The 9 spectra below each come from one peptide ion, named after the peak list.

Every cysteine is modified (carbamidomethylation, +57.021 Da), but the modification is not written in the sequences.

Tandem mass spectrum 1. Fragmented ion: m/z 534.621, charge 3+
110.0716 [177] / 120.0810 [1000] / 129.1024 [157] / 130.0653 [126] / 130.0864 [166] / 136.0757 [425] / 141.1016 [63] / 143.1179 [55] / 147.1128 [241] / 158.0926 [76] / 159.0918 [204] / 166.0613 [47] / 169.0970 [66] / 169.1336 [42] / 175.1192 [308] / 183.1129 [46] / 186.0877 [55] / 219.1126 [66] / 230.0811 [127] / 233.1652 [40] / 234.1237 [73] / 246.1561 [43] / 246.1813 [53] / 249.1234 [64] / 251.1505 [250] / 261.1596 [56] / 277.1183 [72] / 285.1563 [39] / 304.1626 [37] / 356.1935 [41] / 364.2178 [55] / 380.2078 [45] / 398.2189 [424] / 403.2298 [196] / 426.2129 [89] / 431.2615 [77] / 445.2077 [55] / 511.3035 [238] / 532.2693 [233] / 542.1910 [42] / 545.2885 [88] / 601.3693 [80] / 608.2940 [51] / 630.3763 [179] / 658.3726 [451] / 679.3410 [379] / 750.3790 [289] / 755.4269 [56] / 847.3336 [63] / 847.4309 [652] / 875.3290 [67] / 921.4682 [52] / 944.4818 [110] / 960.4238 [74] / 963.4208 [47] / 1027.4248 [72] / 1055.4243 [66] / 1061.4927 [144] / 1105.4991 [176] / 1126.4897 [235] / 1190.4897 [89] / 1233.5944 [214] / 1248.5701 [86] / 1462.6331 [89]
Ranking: {"LHFLFPPAFEVER": 0.99}
Modified residues: none; Observed mass: 1600.841 Da
What each peak is:
- Imm-H, 110.0716
- Imm-F, 120.0810
- int. PA-CO, 141.1016
- y1-NH3+, 158.0926
- int. PA, 169.0970
- y1+, 175.1192
- int. AF, 219.1126
- int. FL-CO, 233.1652
- int. FE-CO, 249.1234
- b2+, 251.1505
- int. FL, 261.1596
- int. FE, 277.1183
- y2+, 304.1626
- b3-H2O+, 380.2078
- b3+, 398.2189
- y3+, 403.2298
- int. PAFE, 445.2077
- b4+, 511.3035
- y4+, 532.2693
- int. HFLF, 545.2885
- a5+, 630.3763
- b5+, 658.3726
- y5+, 679.3410
- y6+, 750.3790
- b6+, 755.4269
- y7+, 847.4309
- y8+, 944.4818

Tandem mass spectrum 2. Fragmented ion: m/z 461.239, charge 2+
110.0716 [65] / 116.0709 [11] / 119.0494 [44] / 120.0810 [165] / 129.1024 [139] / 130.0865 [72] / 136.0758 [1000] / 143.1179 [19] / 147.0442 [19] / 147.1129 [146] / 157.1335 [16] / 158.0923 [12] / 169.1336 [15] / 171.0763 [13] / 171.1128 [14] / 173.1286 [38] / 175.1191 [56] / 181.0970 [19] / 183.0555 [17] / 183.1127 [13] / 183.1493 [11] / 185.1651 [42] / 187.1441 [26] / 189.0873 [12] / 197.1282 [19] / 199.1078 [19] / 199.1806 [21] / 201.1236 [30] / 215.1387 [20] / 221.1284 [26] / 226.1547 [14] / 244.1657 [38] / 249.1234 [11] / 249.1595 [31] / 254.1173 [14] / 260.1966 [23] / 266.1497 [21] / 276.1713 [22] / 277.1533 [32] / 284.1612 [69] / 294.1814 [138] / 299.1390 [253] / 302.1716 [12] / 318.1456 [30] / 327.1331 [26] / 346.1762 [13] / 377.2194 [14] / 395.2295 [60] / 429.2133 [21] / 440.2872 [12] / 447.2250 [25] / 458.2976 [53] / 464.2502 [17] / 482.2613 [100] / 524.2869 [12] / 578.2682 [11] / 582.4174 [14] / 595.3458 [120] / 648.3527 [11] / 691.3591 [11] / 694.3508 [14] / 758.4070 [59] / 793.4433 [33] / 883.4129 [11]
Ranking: {"YYLSTFK": 0.99}
Modified residues: none; Observed mass: 920.463 Da
What each peak is:
- Imm-F, 120.0810
- y1-H2O+, 129.1024
- y1-NH3+, 130.0865
- Imm-Y, 136.0758
- y1+, 147.1129
- int. ST-H2O, 171.0763
- int. LS-CO, 173.1286
- int. LS-H2O, 183.1127
- int. ST, 189.0873
- int. LS, 201.1236
- int. TF-CO, 221.1284
- int. TF, 249.1234
- y2-H2O+, 276.1713
- y2-NH3+, 277.1533
- int. LST-H2O, 284.1612
- y2+, 294.1814
- a2+, 299.1390
- int. LST, 302.1716
- b2+, 327.1331
- y3-H2O+, 377.2194
- y3+, 395.2295
- y4-H2O+, 464.2502
- y4+, 482.2613
- y5+, 595.3458
- y6+, 758.4070

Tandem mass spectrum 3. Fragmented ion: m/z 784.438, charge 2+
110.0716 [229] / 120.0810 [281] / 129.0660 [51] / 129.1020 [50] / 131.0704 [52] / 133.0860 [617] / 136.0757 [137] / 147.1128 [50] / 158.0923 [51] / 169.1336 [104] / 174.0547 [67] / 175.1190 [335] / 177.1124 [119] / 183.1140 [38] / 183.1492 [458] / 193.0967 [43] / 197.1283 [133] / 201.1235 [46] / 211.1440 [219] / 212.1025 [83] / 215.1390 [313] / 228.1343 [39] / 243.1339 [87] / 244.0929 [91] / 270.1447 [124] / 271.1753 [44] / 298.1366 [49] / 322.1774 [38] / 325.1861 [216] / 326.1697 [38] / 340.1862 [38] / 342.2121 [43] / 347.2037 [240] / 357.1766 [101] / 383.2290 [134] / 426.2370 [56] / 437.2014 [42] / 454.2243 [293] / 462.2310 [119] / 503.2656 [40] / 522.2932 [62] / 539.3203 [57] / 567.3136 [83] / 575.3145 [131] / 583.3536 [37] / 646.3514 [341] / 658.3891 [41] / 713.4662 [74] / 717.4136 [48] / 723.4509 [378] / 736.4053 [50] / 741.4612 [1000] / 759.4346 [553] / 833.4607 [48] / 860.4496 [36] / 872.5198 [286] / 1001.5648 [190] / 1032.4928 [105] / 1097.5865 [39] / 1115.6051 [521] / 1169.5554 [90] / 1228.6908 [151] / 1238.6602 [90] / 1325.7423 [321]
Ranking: {"EIPLNEILAIDTAR": 0.99}
Modified residues: none; Observed mass: 1566.861 Da
What each peak is:
- y1-NH3+, 158.0923
- y1+, 175.1190
- a2+, 215.1390
- b2+, 243.1339
- b3-H2O+, 322.1774
- int. PLN, 325.1861
- b3+, 340.1862
- y3+, 347.2037
- int. LNE, 357.1766
- y4+, 462.2310
- a5+, 539.3203
- b5+, 567.3136
- y5+, 575.3145
- y6+, 646.3514
- y7+, 759.4346
- y8+, 872.5198
- y9+, 1001.5648
- y10-H2O+, 1097.5865
- y10+, 1115.6051
- y11+, 1228.6908
- y12+, 1325.7423

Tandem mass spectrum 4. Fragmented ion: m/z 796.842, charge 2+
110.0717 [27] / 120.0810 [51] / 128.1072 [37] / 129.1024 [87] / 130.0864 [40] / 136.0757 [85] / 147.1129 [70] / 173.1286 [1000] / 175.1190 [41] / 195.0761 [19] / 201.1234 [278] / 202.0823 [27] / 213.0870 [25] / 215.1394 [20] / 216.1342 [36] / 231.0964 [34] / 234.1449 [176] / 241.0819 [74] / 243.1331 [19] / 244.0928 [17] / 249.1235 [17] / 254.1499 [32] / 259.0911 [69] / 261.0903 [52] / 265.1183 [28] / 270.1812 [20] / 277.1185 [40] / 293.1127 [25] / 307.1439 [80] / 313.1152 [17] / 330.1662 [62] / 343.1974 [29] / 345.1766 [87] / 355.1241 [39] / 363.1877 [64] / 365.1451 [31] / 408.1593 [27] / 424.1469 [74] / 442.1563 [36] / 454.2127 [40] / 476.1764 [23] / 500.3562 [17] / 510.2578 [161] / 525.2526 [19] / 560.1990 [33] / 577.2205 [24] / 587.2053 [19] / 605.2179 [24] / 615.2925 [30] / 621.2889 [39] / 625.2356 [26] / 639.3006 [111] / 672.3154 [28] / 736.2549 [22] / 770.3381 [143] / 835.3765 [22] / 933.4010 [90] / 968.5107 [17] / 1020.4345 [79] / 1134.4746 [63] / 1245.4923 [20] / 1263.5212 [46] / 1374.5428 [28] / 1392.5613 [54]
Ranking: {"SIEENSYMEFESK": 0.99}
Modified residues: none; Observed mass: 1591.669 Da
What each peak is:
- Imm-F, 120.0810
- y1-H2O+, 129.1024
- y1-NH3+, 130.0864
- Imm-Y, 136.0757
- y1+, 147.1129
- a2+, 173.1286
- b2+, 201.1234
- int. NS, 202.0823
- int. IE-CO, 215.1394
- y2-H2O+, 216.1342
- int. EE-CO, 231.0964
- y2+, 234.1449
- int. EE-H2O, 241.0819
- int. IE, 243.1331
- int. EN, 244.0928
- int. EF-CO, 249.1235
- int. EE, 259.0911
- int. ME, 261.0903
- int. EF, 277.1185
- b3+, 330.1662
- y3-H2O+, 345.1766
- y3+, 363.1877
- int. NSY, 365.1451
- int. MEF, 408.1593
- y4+, 510.2578
- y5-H2O+, 621.2889
- y5+, 639.3006
- y6+, 770.3381
- y7+, 933.4010
- y8+, 1020.4345
- y9+, 1134.4746
- y10+, 1263.5212
- y11-H2O+, 1374.5428
- y11+, 1392.5613

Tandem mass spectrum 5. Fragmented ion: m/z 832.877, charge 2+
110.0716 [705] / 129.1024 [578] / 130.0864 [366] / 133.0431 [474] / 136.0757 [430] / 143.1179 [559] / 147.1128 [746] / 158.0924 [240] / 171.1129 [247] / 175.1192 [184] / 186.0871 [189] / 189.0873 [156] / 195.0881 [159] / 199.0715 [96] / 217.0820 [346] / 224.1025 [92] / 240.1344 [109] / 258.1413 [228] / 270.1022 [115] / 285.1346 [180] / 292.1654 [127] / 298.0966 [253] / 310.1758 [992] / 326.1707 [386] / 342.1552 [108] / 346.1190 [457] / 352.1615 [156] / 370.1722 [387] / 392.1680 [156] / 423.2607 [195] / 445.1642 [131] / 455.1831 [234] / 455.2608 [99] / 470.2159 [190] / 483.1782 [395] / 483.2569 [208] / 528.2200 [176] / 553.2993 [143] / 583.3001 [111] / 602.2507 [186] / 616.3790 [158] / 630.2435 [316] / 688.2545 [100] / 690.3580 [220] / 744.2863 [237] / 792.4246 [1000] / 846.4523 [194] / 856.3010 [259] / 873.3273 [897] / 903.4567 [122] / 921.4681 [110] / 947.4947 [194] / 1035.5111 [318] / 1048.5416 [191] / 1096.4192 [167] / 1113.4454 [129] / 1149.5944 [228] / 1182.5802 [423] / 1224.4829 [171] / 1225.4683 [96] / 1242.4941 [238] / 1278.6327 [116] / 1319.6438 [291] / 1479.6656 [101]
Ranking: {"NACHFNEPGSQIYK": 0.99}
Modified residues: only the fixed ones; Observed mass: 1663.739 Da
What each peak is:
- Imm-H, 110.0716
- y1-H2O+, 129.1024
- y1-NH3+, 130.0864
- Imm-C(cam), 133.0431
- Imm-Y, 136.0757
- y1+, 147.1128
- a2+, 158.0924
- b2+, 186.0871
- int. CH-CO, 270.1022
- int. HF, 285.1346
- y2-H2O+, 292.1654
- int. CH, 298.0966
- y2+, 310.1758
- b3+, 346.1190
- int. PGSQ, 370.1722
- y3+, 423.2607
- int. CHF, 445.1642
- a4+, 455.1831
- b4+, 483.1782
- int. PGSQI, 483.2569
- int. HFNE, 528.2200
- a5+, 602.2507
- b5+, 630.2435
- b6+, 744.2863
- y7+, 792.4246
- b7-NH3+, 856.3010
- b7+, 873.3273
- y8-H2O+, 903.4567
- y8+, 921.4681
- y9+, 1035.5111
- b10-H2O+, 1096.4192
- y10+, 1182.5802
- b11-H2O+, 1224.4829
- b11-NH3+, 1225.4683
- b11+, 1242.4941
- y11+, 1319.6438
- y12+, 1479.6656

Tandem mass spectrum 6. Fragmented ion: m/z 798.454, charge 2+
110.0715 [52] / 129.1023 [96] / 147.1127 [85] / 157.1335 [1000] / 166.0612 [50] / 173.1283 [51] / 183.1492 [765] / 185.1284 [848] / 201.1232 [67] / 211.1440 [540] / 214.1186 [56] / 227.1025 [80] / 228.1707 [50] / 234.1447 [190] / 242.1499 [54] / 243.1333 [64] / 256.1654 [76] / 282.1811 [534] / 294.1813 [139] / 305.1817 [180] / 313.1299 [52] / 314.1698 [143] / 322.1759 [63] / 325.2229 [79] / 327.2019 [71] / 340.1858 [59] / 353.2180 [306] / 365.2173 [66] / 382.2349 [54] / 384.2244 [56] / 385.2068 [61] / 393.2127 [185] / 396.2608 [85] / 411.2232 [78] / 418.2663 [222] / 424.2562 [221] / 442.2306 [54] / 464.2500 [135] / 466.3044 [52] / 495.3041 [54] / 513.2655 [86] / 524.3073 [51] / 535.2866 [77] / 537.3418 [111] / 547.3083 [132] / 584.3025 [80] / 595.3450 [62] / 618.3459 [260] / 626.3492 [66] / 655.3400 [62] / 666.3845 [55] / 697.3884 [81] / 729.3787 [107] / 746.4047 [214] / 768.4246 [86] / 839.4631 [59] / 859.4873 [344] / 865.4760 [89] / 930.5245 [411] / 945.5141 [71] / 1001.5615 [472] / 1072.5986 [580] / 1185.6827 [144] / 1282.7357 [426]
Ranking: {"ALEPLAAALQAELASK": 0.99}
Modified residues: none; Observed mass: 1594.893 Da
What each peak is:
- y1-H2O+, 129.1023
- y1+, 147.1127
- a2+, 157.1335
- int. PL-CO, 183.1492
- b2+, 185.1284
- int. PL, 211.1440
- int. AAA, 214.1186
- int. EP, 227.1025
- y2+, 234.1447
- int. LQ, 242.1499
- int. LE, 243.1333
- int. LAA, 256.1654
- int. PLA, 282.1811
- y3+, 305.1817
- b3+, 314.1698
- int. LEP-H2O, 322.1759
- int. LAAA, 327.2019
- int. LEP, 340.1858
- int. PLAA, 353.2180
- int. AALQ, 384.2244
- int. AELA, 385.2068
- b4-H2O+, 393.2127
- b4+, 411.2232
- y4+, 418.2663
- int. PLAAA, 424.2562
- int. LQAE, 442.2306
- b5+, 524.3073
- int. PLAAAL, 537.3418
- y5+, 547.3083
- b6+, 595.3450
- y6+, 618.3459
- b7+, 666.3845
- y14-H2O++, 697.3884
- y7-NH3+, 729.3787
- y7+, 746.4047
- y8+, 859.4873
- y9+, 930.5245
- y10+, 1001.5615
- y11+, 1072.5986
- y12+, 1185.6827
- y13+, 1282.7357

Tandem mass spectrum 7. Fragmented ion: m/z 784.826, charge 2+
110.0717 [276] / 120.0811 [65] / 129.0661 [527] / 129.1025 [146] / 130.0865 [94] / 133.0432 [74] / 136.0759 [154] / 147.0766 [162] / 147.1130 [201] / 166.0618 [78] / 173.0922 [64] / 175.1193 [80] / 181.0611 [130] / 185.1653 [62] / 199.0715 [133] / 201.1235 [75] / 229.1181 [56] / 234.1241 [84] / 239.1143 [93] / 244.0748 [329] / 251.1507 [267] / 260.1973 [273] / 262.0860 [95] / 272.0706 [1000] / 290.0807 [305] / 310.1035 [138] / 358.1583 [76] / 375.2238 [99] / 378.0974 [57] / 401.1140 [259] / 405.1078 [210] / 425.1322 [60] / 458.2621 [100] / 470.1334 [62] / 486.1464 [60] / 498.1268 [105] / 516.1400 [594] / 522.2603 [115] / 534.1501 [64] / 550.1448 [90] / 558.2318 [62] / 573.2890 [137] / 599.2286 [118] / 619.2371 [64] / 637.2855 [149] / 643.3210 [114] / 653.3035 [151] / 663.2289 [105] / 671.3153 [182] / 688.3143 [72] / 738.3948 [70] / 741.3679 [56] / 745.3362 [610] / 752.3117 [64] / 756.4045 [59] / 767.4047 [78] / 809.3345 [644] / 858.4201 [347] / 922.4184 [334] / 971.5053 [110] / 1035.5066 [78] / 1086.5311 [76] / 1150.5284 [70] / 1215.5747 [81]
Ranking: {"ECEDLLGDDM[Oxidation]DLK": 0.99}
Modified residues: oxidation on M10; Observed mass: 1567.637 Da
What each peak is:
- y1-H2O+, 129.1025
- y1-NH3+, 130.0865
- Imm-C(cam), 133.0432
- y1+, 147.1130
- int. DL-CO, 201.1235
- int. DL, 229.1181
- y2+, 260.1973
- a2+, 262.0860
- b2-H2O+, 272.0706
- b2+, 290.0807
- int. EDL, 358.1583
- y3+, 375.2238
- int. DDM[Oxidation], 378.0974
- b3-H2O+, 401.1140
- int. CED, 405.1078
- y4-CH4SO+, 458.2621
- b4-H2O+, 516.1400
- y4+, 522.2603
- b4+, 534.1501
- y5-CH4SO+, 573.2890
- y5+, 637.2855
- y6-CH4SO+, 688.3143
- y7-CH4SO+, 745.3362
- y6+, 752.3117
- y7+, 809.3345
- y8-CH4SO+, 858.4201
- y8+, 922.4184
- y9-CH4SO+, 971.5053
- y9+, 1035.5066
- y10-CH4SO+, 1086.5311
- y10+, 1150.5284
- y11-CH4SO+, 1215.5747

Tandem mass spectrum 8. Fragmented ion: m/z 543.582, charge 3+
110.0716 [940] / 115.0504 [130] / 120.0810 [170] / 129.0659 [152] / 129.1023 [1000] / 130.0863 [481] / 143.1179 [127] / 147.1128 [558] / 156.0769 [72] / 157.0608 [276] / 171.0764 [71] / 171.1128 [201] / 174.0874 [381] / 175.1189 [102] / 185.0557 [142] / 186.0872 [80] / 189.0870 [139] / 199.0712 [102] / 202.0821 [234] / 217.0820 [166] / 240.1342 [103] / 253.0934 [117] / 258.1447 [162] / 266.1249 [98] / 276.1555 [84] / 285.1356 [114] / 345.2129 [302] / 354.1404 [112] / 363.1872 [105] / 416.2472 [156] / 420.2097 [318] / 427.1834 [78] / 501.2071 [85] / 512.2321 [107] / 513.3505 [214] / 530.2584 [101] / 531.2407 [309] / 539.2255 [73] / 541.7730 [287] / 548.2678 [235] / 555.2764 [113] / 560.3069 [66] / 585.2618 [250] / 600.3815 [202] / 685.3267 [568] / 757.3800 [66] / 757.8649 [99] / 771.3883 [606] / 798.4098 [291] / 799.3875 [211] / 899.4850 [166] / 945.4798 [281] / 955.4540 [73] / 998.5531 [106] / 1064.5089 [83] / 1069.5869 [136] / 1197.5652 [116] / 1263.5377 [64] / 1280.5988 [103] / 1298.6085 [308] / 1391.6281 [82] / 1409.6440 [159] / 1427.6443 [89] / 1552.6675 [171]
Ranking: {"NSETDHFLHQGSEK": 0.99}
Modified residues: none; Observed mass: 1627.724 Da
What each peak is:
- Imm-H, 110.0716
- Imm-F, 120.0810
- y1-H2O+, 129.1023
- y1-NH3+, 130.0863
- y1+, 147.1128
- a2+, 174.0874
- b2-NH3+, 185.0557
- int. QG, 186.0872
- int. SE-CO, 189.0870
- int. SE-H2O, 199.0712
- b2+, 202.0821
- int. SE, 217.0820
- int. DH, 253.0934
- y2-H2O+, 258.1447
- y5-NH3++, 266.1249
- y2+, 276.1555
- int. HF, 285.1356
- int. TDH, 354.1404
- y3+, 363.1872
- y4+, 420.2097
- int. TDHF, 501.2071
- y5-H2O+, 530.2584
- y5-NH3+, 531.2407
- y9++, 541.7730
- y5+, 548.2678
- y6+, 685.3267
- y7+, 798.4098
- y8+, 945.4798
- y10+, 1197.5652
- y11-H2O+, 1280.5988
- y11+, 1298.6085
- y12-H2O+, 1409.6440
- y12+, 1427.6443

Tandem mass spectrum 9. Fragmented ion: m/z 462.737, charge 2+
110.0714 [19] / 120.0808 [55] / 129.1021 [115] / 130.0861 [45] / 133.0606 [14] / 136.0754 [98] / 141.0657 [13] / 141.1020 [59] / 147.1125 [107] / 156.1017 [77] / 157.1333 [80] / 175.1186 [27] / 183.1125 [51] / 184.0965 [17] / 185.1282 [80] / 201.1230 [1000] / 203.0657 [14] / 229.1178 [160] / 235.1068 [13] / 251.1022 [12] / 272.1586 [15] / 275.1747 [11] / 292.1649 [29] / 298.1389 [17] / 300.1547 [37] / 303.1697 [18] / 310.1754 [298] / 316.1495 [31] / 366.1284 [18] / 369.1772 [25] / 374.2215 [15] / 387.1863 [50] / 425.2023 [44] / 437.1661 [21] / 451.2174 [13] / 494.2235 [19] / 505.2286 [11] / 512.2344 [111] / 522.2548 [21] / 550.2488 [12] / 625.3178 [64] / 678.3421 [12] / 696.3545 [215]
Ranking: {"DIALSDYK": 0.99}
Modified residues: none; Observed mass: 923.459 Da
What each peak is:
- y1-H2O+, 129.1021
- y1-NH3+, 130.0861
- Imm-Y, 136.0754
- y1+, 147.1125
- int. IA-CO, 157.1333
- int. IA, 185.1282
- a2+, 201.1230
- int. SD, 203.0657
- b2+, 229.1178
- a3+, 272.1586
- y2-H2O+, 292.1649
- int. LSD-H2O, 298.1389
- b3+, 300.1547
- y2+, 310.1754
- int. LSD, 316.1495
- int. SDY, 366.1284
- int. ALSD, 387.1863
- y3+, 425.2023
- y4-H2O+, 494.2235
- y4+, 512.2344
- y5+, 625.3178
- y6-H2O+, 678.3421
- y6+, 696.3545

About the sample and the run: The study covers Spodoptera frugiperda and Trichoplusia ni. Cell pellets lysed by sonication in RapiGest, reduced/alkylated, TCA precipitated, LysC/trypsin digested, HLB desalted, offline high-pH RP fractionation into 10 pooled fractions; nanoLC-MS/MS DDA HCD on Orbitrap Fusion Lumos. The protease here was trypsin. Note that fragments of known charge are reported as if singly charged.